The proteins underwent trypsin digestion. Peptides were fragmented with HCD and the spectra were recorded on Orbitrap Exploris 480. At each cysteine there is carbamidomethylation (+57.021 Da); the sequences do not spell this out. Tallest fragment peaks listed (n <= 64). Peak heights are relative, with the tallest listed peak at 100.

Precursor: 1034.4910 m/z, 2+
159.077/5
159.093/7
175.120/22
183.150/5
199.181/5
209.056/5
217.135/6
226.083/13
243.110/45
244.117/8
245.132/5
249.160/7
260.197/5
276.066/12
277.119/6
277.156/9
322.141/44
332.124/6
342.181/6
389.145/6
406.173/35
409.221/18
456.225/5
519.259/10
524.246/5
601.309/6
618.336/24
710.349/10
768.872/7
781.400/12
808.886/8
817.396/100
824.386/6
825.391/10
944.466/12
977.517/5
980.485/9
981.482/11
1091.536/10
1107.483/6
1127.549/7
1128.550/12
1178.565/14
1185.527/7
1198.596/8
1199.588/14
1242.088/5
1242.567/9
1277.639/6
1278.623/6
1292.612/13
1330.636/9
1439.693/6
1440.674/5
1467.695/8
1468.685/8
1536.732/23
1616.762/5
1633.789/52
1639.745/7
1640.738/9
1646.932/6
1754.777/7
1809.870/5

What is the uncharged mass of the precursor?
By the relation M = (m/z − 1.00728) × 2, M is 2066.967 Da.

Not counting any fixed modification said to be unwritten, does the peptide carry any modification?
Negative.

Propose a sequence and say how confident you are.
#1 TGYLPPFNSFYYPFAQR: 90%

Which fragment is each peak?
159.077 → b2
175.120 → y1
249.160 → internal YL-CO
277.156 → internal YL
322.141 → b3
342.181 → internal PPF
456.225 → internal PPFN
601.309 → y5-NH3
618.336 → y5
768.872 → y12^2
781.400 → y6
808.886 → y13-NH3^2
817.396 → y13^2
944.466 → y7
1091.536 → y8
1178.565 → y9
1292.612 → y10
1439.693 → y11
1536.732 → y12
1616.762 → y13-NH3
1633.789 → y13

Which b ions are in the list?
b2 and b3.

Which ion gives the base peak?
The ion y13^2 accounts for m/z 817.396: the last 13 residues (PPFNSFYYPFAQR), charge 2+.

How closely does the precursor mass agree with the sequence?
The deviation from the calculated m/z of 1034.5018 is -10.4 ppm.

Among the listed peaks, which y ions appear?
y1, y5, y6, y7, y8, y9, y10, y11, y12 and y13.